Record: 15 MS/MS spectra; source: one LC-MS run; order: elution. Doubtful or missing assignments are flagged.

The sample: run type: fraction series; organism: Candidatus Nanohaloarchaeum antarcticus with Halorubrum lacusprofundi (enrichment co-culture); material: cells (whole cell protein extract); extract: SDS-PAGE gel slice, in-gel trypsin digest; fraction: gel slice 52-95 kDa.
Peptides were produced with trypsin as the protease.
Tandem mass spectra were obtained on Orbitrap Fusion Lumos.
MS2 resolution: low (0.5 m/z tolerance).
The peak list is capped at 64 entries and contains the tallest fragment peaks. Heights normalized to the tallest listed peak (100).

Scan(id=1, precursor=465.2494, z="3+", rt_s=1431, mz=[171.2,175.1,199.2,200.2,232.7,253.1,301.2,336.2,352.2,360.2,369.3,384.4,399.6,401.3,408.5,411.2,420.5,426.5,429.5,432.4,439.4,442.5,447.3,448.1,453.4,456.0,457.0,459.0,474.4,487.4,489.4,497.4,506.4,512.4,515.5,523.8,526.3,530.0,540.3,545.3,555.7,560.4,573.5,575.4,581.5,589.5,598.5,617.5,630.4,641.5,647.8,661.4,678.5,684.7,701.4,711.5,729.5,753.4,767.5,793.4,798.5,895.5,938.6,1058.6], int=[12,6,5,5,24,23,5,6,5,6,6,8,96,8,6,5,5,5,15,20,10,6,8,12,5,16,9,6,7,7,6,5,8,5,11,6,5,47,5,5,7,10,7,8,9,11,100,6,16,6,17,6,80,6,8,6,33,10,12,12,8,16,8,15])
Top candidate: VVHYQHGD(cam)LLR, probability 0.60; else VVHYQH(cam)GDLLR, probability 0.15
Observed mass: 1392.726 Da
Labelled peaks under the best match: 171.2 is a2, 175.1 is y1, 199.2 is b2, 336.2 is b3, 399.6 is y9+++, 401.3 is y3, 411.2 is b7++, 432.4 is y10+++, 439.4 is y7-H2O++, 448.1 is y7++, 497.4 is b8++, 530.0 is y8++, 573.5 is y4, 589.5 is y9-H2O++, 598.5 is y9++, 630.4 is y5, 647.8 is y10++, 767.5 is y6, 895.5 is y7, 1058.6 is y8

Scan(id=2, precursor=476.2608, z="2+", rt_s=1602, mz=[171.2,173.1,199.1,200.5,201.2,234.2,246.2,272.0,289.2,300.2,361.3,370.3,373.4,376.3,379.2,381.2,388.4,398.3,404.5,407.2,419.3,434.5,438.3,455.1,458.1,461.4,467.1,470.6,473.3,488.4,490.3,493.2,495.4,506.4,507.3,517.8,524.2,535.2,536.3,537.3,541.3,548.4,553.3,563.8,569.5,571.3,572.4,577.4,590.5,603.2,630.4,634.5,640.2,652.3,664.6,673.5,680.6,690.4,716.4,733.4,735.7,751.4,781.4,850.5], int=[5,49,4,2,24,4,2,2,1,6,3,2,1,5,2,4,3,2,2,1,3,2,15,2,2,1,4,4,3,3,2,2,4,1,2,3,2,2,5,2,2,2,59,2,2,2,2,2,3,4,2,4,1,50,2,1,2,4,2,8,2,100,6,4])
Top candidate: TVVVN(deam)GFSK, probability 0.99
Monoisotopic mass: 950.5073 Da
Intensity explained: 74%
Bonds covered: 7 of 8
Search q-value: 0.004
Observed mass: 950.507 Da
Labelled peaks: 173.1 is a2, 201.2 is b2, 234.2 is y2, 300.2 is b3, 376.3 is y7++, 381.2 is y3, 438.3 is y4, 536.3 is y5-NH3, 537.3 is y5-NH3 iso1, 553.3 is y5, 652.3 is y6, 690.4 is a7, 733.4 is y7-H2O, 751.4 is y7, 850.5 is y8

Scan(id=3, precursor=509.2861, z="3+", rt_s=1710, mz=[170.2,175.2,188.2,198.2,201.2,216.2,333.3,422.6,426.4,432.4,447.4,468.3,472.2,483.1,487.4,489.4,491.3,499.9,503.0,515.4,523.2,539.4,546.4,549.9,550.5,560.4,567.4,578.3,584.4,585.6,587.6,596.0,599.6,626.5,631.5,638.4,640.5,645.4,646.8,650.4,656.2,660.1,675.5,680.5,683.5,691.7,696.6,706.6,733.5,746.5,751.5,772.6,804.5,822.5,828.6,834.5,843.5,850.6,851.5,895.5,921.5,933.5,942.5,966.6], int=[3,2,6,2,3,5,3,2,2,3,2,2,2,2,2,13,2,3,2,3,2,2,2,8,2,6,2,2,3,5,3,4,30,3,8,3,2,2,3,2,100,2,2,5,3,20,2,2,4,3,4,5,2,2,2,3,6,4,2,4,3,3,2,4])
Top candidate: (cam)-SALVRVPDAAGVSAR, probability 0.85
Monoisotopic mass: 1524.8372 Da
Intensity explained: 67%
Bonds covered: 13 of 14
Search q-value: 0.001
Observed mass: 1524.836 Da
Labelled peaks: 175.2 is y1, 188.2 is a2, 198.2 is b2-H2O, 216.2 is b2, 333.3 is y3, 432.4 is y4, 489.4 is y5, 549.9 is y11++, 560.4 is y6, 567.4 is b5-NH3, 584.4 is b5, 599.6 is y12++, 631.5 is y7, 656.2 is y13++, 683.5 is b6, 691.7 is y14++, 746.5 is y8, 843.5 is y9, 895.5 is b8, 942.5 is y10, 966.6 is b9

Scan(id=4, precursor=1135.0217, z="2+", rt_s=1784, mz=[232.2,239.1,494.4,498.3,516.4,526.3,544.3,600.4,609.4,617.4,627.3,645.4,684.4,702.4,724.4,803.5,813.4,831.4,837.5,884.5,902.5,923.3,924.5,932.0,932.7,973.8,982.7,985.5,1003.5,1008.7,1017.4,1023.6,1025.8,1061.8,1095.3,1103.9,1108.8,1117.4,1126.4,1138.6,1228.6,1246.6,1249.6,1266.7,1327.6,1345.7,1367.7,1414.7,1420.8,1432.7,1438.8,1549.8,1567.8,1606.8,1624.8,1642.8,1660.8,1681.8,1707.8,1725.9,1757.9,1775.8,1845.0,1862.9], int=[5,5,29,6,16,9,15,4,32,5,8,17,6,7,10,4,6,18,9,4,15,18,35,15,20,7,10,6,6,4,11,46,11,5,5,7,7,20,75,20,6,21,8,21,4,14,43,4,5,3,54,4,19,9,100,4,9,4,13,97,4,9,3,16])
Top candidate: FASTHTGEATQN(deam)VSLDDYVGR, probability 0.99
Monoisotopic mass: 2268.0295 Da
Intensity explained: 89%
Bonds covered: 17 of 20
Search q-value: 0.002
Observed mass: 2268.029 Da
Labelled peaks: 232.2 is y2, 494.4 is y4, 516.4 is a5, 526.3 is b5-H2O, 544.3 is b5, 609.4 is y5, 617.4 is a6, 627.3 is b6-H2O, 645.4 is b6, 702.4 is b7, 724.4 is y6, 803.5 is a8, 813.4 is b8-H2O, 831.4 is b8, 837.5 is y7, 884.5 is b9-H2O, 902.5 is b9, 923.3 is y17-H2O++, 924.5 is y8, 932.0 is y17++, 982.7 is y18++, 985.5 is b10-H2O, 1003.5 is b10, 1023.6 is y9, 1061.8 is y20++, 1126.4 is precursor-H2O++, 1138.6 is y10, 1228.6 is b12-H2O, 1246.6 is b12, 1249.6 is y11-NH3, 1266.7 is y11, 1327.6 is b13-H2O, 1345.7 is b13, 1367.7 is y12, 1414.7 is b14-H2O, 1420.8 is y13-H2O, 1432.7 is b14, 1438.8 is y13, 1549.8 is y14-H2O, 1567.8 is y14, 1606.8 is y15-H2O, 1624.8 is y15, 1642.8 is b16-H2O, 1660.8 is b16, 1707.8 is y16-H2O, 1725.9 is y16, 1757.9 is b17-H2O, 1775.8 is b17, 1845.0 is y17-H2O, 1862.9 is y17

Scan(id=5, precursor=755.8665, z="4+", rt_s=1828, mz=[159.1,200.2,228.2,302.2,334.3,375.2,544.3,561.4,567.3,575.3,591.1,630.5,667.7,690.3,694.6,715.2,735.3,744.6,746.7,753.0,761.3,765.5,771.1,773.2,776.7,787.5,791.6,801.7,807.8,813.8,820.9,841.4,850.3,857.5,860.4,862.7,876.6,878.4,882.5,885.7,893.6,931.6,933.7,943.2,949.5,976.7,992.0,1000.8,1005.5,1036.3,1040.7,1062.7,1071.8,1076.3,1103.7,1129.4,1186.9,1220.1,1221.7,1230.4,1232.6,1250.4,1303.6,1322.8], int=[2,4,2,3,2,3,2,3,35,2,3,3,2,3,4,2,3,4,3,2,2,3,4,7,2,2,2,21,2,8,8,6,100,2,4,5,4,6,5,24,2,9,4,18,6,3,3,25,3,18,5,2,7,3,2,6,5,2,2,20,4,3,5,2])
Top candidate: QVFWSDDAADDAPGGVERPLKATSETTR via the M+1 peak, probability 0.99
Monoisotopic mass: 3018.4319 Da
Intensity explained: 75%
Bonds covered: 16 of 27
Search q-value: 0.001
Observed mass: 3019.437 Da (M+1 peak)
Labelled peaks: 159.1 is imm(W), 200.2 is a2, 228.2 is b2, 375.2 is b3, 544.3 is b4-NH3, 561.4 is b4, 567.3 is y16+++, 575.3 is y5-H2O, 765.5 is y7, 773.2 is y14++, 801.7 is y15++, 850.3 is y16++, 860.4 is b7-H2O, 878.4 is b7, 885.7 is y17++, 893.6 is y8, 931.6 is y26+++ or b8-H2O, 943.2 is y18++, 949.5 is b8, 1000.8 is y19++, 1036.3 is y20++, 1071.8 is y21++, 1103.7 is y10, 1129.4 is y22++, 1186.9 is y23++, 1230.4 is y24++, 1232.6 is b11-H2O, 1250.4 is b11, 1303.6 is b12-H2O

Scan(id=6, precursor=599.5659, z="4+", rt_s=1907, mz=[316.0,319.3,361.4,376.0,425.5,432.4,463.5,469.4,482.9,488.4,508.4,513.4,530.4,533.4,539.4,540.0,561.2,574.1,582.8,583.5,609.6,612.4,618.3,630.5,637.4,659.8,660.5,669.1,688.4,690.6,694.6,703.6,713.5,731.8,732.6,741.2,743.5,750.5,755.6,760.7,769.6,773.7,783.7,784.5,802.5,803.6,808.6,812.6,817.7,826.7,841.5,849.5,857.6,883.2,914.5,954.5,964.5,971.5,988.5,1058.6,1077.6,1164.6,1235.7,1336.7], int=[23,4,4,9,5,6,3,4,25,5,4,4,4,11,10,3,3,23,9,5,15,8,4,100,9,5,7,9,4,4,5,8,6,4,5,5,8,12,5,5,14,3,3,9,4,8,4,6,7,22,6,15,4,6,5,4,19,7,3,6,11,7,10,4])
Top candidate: DRHVELVDLSATSGGNLPTASVR via the M+1 peak, probability 0.99
Monoisotopic mass: 2393.2299 Da
Intensity explained: 73%
Bonds covered: 17 of 22
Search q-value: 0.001
Observed mass: 2394.234 Da (M+1 peak)
Labelled peaks: 316.0 is y6++, 319.3 is b5++, 361.4 is y3, 376.0 is b6++, 425.5 is b7++, 432.4 is y4, 482.9 is b8++, 508.4 is b4, 533.4 is y5, 539.4 is b9++, 582.8 is b10++, 609.6 is b11-H2O++, 612.4 is y6-H2O, 618.3 is b11++, 630.5 is y6, 637.4 is b5, 669.1 is b12++, 703.6 is b13-H2O++, 743.5 is y7, 750.5 is b6, 769.6 is b15++, 773.7 is y16++, 826.7 is b16++, 849.5 is b7, 857.6 is y8, 883.2 is b17++, 914.5 is y9, 954.5 is y10-NH3, 964.5 is b8, 971.5 is y10, 1058.6 is y11, 1077.6 is b9, 1164.6 is b10, 1235.7 is b11, 1336.7 is b12

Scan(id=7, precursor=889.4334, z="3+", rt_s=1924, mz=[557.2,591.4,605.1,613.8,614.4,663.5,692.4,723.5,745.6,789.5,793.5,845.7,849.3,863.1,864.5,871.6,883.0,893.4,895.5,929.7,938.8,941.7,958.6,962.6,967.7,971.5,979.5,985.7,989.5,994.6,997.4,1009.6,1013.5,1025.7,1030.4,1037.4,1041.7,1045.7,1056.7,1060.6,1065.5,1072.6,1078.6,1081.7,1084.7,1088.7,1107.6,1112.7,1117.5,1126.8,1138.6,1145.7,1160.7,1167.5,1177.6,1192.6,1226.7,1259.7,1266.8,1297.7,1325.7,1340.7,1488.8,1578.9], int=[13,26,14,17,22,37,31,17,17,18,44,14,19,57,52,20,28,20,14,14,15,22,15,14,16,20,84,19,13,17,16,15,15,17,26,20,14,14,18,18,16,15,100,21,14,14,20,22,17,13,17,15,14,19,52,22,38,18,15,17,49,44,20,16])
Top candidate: FALTAAGSAHNANVYVVDATTGETER via the M+1 peak, probability 0.99
Monoisotopic mass: 2664.2780 Da
Intensity explained: 49%
Bonds covered: 15 of 25
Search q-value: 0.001
Observed mass: 2665.278 Da (M+1 peak)
Labelled peaks: 591.4 is y5, 605.1 is b13-H2O++, 663.5 is b14++, 692.4 is y6, 793.5 is y7, 864.5 is y8, 929.7 is y17-H2O++, 938.8 is y17++, 979.5 is y9, 1041.7 is b11, 1060.6 is y10-H2O, 1078.6 is y10, 1081.7 is y21++, 1084.7 is a12, 1112.7 is b12, 1167.5 is y23++, 1177.6 is y11, 1226.7 is b13, 1259.7 is y25++, 1325.7 is b14, 1340.7 is y12, 1488.8 is b15

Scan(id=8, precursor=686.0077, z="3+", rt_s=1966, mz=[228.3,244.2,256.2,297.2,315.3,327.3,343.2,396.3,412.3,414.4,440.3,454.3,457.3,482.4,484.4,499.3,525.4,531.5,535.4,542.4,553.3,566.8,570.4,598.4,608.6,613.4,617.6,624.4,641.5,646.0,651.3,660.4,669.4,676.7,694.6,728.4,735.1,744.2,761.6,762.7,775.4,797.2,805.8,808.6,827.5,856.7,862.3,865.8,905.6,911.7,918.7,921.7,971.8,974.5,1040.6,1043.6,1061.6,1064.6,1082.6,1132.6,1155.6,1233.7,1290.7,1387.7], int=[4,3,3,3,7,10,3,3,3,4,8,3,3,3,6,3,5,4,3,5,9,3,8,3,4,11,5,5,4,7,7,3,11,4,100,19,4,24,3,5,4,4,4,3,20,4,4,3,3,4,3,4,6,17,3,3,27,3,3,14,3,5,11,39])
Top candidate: AN(deam)GVNLVPGTASFVDEHTAR, probability 0.95
Monoisotopic mass: 2055.0021 Da
Intensity explained: 73%
Bonds covered: 14 of 19
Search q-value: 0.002
Observed mass: 2055.001 Da
Labelled peaks: 228.3 is y2-H2O, 244.2 is b3, 315.3 is a4, 343.2 is b4, 414.4 is y7++, 440.3 is b5-NH3, 457.3 is b5, 484.4 is y4, 553.3 is b6-NH3, 566.8 is y10++, 570.4 is b6, 613.4 is y5, 617.6 is y11++, 641.5 is a7, 646.0 is y12++, 669.4 is b7, 694.6 is y13++, 728.4 is y6, 744.2 is y14++, 827.5 is y7, 974.5 is y8, 1043.6 is y9-H2O, 1061.6 is y9, 1064.6 is b12-H2O, 1082.6 is b12, 1132.6 is y10, 1233.7 is y11, 1290.7 is y12, 1387.7 is y13

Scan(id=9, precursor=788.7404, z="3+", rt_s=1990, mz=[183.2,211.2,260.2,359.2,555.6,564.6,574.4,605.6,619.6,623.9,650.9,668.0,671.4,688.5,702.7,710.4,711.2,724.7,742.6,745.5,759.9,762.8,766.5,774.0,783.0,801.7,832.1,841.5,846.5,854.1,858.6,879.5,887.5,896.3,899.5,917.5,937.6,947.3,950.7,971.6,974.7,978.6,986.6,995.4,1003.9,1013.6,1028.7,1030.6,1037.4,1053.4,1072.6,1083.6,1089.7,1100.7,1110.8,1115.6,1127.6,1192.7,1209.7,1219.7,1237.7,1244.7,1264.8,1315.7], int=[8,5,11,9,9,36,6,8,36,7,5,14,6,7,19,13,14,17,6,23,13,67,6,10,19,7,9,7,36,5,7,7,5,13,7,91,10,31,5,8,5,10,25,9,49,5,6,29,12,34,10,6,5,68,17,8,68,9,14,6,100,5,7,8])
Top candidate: SD(cam)VLTERLEHPIATGNWVGGR, probability 0.40; else (cam)-SDVLTERLEHPIATGNWVGGR, probability 0.30
Observed mass: 2363.199 Da
Labelled peaks under the best match: 260.2 is b2, 359.2 is b3, 564.6 is y11++, 574.4 is y5, 619.6 is b10++, 623.9 is y12-H2O++, 668.0 is b11++, 671.4 is y6-NH3, 702.7 is y19+++, 724.7 is b12++, 745.5 is y7, 759.9 is b13++ or y20+++, 783.0 is precursor-H2O+++, 801.7 is b14-H2O++, 832.1 is y15++, 841.5 is b7-NH3, 846.5 is y8, 858.6 is b7, 896.3 is b16++ or y16++, 899.5 is y9-H2O, 917.5 is y9, 947.3 is y17++, 971.6 is b8, 1003.9 is y18++, 1013.6 is y10-NH3, 1030.6 is y10, 1053.4 is y19++, 1072.6 is a9, 1083.6 is b9-NH3, 1100.7 is b9, 1127.6 is y11, 1209.7 is a10, 1219.7 is b10-H2O, 1237.7 is b10, 1264.8 is y12

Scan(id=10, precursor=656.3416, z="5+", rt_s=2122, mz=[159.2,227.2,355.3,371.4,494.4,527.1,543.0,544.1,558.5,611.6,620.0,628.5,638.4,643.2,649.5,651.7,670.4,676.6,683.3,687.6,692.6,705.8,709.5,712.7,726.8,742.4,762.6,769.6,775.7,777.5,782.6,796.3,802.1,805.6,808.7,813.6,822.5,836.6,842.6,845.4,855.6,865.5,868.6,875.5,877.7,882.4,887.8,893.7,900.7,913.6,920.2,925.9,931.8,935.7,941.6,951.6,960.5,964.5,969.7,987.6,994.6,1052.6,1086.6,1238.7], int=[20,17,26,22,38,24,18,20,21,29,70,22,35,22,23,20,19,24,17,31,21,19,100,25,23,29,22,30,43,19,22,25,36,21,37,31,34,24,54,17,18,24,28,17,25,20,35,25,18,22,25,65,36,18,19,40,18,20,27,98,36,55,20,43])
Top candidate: VSIAIDGPTVGRDIEEGDTLWTEIPEKHAK via the M+1 peak, probability 0.99
Monoisotopic mass: 3275.6674 Da
Intensity explained: 44%
Bonds covered: 15 of 29
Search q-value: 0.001
Observed mass: 3276.672 Da (M+1 peak)
Labelled peaks: 159.2 is imm(W), 355.3 is y3, 371.4 is b4, 527.1 is y9++, 620.0 is y10++, 628.5 is a7 or y16+++, 638.4 is b7-H2O, 676.6 is y11++, 709.5 is y6, 762.6 is b15++, 775.7 is y20+++, 808.7 is y21+++, 822.5 is y7, 842.6 is y22+++, 855.6 is b17++, 868.6 is y15-H2O++ or y23-H2O+++, 877.7 is y15++, 893.7 is y24+++, 931.8 is y25+++, 951.6 is y8, 969.7 is y26+++, 1052.6 is y9, 1238.7 is y10

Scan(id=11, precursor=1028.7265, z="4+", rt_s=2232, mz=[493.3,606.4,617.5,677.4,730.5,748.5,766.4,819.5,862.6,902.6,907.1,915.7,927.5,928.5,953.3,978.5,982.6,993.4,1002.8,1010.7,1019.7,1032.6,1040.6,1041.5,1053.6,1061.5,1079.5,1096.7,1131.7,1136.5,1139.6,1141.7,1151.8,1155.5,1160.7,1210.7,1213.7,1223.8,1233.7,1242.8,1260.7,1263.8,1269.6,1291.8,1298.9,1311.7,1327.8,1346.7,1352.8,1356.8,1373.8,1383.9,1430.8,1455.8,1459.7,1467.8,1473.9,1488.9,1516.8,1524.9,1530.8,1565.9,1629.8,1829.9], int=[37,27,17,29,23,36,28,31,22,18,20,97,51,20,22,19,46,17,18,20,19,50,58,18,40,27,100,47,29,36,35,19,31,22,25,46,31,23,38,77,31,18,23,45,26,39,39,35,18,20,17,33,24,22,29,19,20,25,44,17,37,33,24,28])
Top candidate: RNYENDEGTPGLLAVYQDATGDAH(cam)DEGLAYAAAIGC(cam)TR, probability 0.25; else RNYENDEGTPGLLAVYQD(cam)ATGDAHDEGLAYAAAIGC(cam)TR, probability 0.15; else RNYENDEGTPGLLAVYQDATGD(cam)AHDEGLAYAAAIGC(cam)TR, probability 0.10; else RNYENDEGTPGLLAVYQDATGDAHD(cam)EGLAYAAAIGC(cam)TR, probability 0.10
Observed mass: 4110.877 Da
Labelled peaks under the best match: 493.3 is y4, 606.4 is y5, 617.5 is b11++, 677.4 is y6 or b5, 730.5 is b13++ or y7-H2O, 748.5 is y7, 819.5 is y8, 978.5 is b8, 982.6 is y9, 1053.6 is y10, 1061.5 is b9-H2O, 1079.5 is b9, 1096.7 is y21++, 1160.7 is y22++, 1223.8 is y12, 1233.7 is b11, 1291.8 is y24++, 1346.7 is b12, 1352.8 is y13, 1383.9 is y26++, 1459.7 is b13, 1467.8 is y14, 1473.9 is b27++, 1530.8 is b14, 1565.9 is b29++, 1629.8 is b15, 1829.9 is y17-H2O or b35-H2O++

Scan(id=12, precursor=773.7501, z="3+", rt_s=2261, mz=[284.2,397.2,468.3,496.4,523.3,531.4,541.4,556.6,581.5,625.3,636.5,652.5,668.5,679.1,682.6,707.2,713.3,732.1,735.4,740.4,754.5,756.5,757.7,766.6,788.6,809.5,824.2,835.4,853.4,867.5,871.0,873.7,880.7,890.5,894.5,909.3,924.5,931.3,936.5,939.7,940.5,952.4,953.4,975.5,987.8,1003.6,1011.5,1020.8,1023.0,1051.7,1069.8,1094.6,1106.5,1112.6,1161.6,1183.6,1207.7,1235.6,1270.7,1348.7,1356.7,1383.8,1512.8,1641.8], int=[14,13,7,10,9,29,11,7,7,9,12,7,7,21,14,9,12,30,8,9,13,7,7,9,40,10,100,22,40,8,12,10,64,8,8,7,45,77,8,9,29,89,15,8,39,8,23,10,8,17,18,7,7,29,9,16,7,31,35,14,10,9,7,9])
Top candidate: ESGALTIAIVTTPFTAEGEVRR via the M+1 peak, probability 0.99
Monoisotopic mass: 2317.2278 Da
Intensity explained: 35%
Bonds covered: 8 of 21
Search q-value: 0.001
Observed mass: 2318.228 Da (M+1 peak)
Labelled peaks: 541.4 is y4-H2O or b6-H2O, 682.6 is y12++ or y19+++, 732.1 is y13++, 788.6 is y14++, 824.2 is y15++, 880.7 is y16++ or b18++, 931.3 is y17++, 987.8 is y18++, 1023.0 is y19++, 1051.7 is y20++, 1161.6 is y10, 1383.8 is b14-H2O

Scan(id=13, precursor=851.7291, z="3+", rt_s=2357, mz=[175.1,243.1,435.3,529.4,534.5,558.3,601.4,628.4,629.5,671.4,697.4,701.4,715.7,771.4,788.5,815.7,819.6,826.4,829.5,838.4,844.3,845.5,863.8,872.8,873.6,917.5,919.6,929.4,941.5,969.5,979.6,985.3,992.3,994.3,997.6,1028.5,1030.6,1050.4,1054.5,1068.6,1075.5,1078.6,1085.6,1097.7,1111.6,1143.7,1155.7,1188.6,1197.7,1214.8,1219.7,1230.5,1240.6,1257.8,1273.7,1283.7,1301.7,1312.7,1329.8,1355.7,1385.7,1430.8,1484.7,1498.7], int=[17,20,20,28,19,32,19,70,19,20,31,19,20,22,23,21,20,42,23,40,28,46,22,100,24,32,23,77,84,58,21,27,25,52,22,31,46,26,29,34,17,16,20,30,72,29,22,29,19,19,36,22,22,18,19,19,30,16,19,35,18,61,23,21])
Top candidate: DIYHVPLMVEDEGLDEYVMER via the M+1 peak, probability 0.99
Monoisotopic mass: 2551.1611 Da
Intensity explained: 39%
Bonds covered: 14 of 20
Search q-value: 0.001
Observed mass: 2552.165 Da (M+1 peak)
Labelled peaks: 175.1 is y1, 435.3 is y3, 529.4 is b4, 628.4 is b5, 629.5 is b5 iso1, 697.4 is y5, 826.4 is y6, 838.4 is b7, 845.5 is precursor-H2O+++, 863.8 is b15++, 919.6 is b16-H2O++, 941.5 is y7, 969.5 is b8, 1054.5 is y8, 1068.6 is b9, 1111.6 is y9, 1197.7 is b10, 1240.6 is y10, 1312.7 is b11, 1355.7 is y11, 1484.7 is y12, 1498.7 is b13

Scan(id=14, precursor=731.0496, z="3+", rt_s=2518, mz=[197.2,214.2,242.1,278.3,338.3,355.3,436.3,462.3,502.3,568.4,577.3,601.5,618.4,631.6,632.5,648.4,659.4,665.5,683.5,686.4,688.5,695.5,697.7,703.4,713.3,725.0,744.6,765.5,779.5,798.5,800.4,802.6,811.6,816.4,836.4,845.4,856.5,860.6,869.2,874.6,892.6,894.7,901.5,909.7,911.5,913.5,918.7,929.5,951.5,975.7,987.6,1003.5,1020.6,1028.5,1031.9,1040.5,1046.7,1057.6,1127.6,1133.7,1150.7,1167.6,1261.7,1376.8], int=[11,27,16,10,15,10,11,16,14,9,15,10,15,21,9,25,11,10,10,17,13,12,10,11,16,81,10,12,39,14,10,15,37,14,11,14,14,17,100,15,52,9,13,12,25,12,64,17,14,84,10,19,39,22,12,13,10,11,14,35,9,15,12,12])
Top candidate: QILVDNMDKLQLMADALMK via the M+1 peak, probability 0.99
Monoisotopic mass: 2189.1258 Da
Intensity explained: 63%
Bonds covered: 16 of 18
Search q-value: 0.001
Observed mass: 2190.127 Da (M+1 peak)
Labelled peaks: 214.2 is a2, 242.1 is b2, 278.3 is y2, 338.3 is b3-NH3, 355.3 is b3, 436.3 is b4-H2O, 462.3 is y4, 577.3 is y5, 631.6 is y11++, 648.4 is y6, 665.5 is b6-H2O, 683.5 is b6, 697.7 is b12-H2O++, 725.0 is precursor-H2O+++, 779.5 is y7, 798.5 is b14-H2O++, 802.6 is y14-H2O++, 811.6 is y14++, 869.2 is y15++, 892.6 is y8, 901.5 is a8, 909.7 is y16-H2O++, 911.5 is b8-H2O, 918.7 is y16++, 929.5 is b8, 1003.5 is y9-NH3, 1020.6 is y9, 1031.9 is y18++, 1057.6 is b9, 1133.7 is y10, 1261.7 is y11, 1376.8 is y12

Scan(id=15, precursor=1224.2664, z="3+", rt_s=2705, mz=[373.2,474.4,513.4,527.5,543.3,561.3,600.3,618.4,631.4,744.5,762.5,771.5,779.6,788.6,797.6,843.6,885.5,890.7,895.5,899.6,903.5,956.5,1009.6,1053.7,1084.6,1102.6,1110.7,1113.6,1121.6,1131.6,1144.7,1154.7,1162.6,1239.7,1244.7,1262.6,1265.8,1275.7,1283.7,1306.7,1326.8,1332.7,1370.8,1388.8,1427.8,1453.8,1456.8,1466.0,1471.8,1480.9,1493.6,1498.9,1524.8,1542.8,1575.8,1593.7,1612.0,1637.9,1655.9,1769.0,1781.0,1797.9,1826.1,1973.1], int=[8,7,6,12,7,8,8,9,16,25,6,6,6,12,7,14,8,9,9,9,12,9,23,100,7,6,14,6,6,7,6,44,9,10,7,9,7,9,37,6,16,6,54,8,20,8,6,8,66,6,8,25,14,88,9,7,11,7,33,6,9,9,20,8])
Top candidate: SMTATSGPGIDLMTETFGLIATSE(cam)TPLVIC(cam)NVMR, probability 0.30; else SMTATSGPGIDLMTETFGLIATSETPLVIC(cam)NVM(cam)R, probability 0.05
Observed mass: 3669.777 Da
Labelled peaks under the best match: 373.2 is b4-H2O, 474.4 is b5-H2O, 561.3 is b6-H2O, 618.4 is b7-H2O, 885.5 is b10-H2O, 890.7 is b18-H2O++, 899.6 is b18++, 903.5 is b10, 1084.6 is y9-NH3, 1113.6 is b12-H2O, 1131.6 is b12, 1154.7 is y20++, 1244.7 is b13-H2O, 1262.6 is b13, 1370.8 is y11-H2O, 1388.8 is y11, 1575.8 is b16-H2O, 1593.7 is b16, 1797.9 is b18